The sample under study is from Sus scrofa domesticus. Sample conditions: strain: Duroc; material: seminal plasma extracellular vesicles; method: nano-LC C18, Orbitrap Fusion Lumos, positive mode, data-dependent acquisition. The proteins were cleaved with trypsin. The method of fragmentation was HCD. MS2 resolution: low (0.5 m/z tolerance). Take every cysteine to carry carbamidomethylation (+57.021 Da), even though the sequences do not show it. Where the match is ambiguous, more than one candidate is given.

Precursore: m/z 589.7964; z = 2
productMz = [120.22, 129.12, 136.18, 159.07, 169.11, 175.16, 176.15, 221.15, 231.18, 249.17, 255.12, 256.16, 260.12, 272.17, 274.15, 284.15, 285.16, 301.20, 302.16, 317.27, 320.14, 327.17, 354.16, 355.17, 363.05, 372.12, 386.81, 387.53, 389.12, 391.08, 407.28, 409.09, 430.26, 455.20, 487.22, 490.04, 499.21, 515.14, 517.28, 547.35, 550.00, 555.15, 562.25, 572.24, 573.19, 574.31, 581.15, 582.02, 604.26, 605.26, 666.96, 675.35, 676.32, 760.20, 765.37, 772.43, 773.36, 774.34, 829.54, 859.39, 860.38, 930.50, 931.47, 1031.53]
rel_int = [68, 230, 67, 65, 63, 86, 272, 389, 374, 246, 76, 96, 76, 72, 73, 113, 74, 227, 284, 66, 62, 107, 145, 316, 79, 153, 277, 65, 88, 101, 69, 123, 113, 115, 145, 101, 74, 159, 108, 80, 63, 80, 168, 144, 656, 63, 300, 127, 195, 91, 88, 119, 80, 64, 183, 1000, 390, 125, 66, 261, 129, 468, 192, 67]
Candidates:
  FTASPASSASPR (0.99)
Mods: none; Molecular formula: C50H79N15O18; Monoisotopic mass: 1177.5728 Da; Intensity explained: 53%; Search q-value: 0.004; Precursor neutral mass: 1177.578 Da; Order taken from the database: A9-S10
Fragment assignments:
175.16 → y1+
272.17 → y2+
430.26 → y4+
517.28 → y5+
604.26 → y6+
675.35 → y7+
772.43 → y8+
386.81 → y8++
859.39 → y9+
930.50 → y10+
1031.53 → y11+
249.17 → b2+
320.14 → b3+
407.28 → b4+
255.12 → y2-NH3+
499.21 → y5-H2O+
231.18 → b2-H2O+
302.16 → b3-H2O+
389.12 → b4-H2O+
221.15 → a2+
547.35 → a6+
581.15 → precursor-H2O++
605.26 → y6+ 13C
773.36 → y8+ 13C
860.38 → y9+ 13C
931.47 → y10+ 13C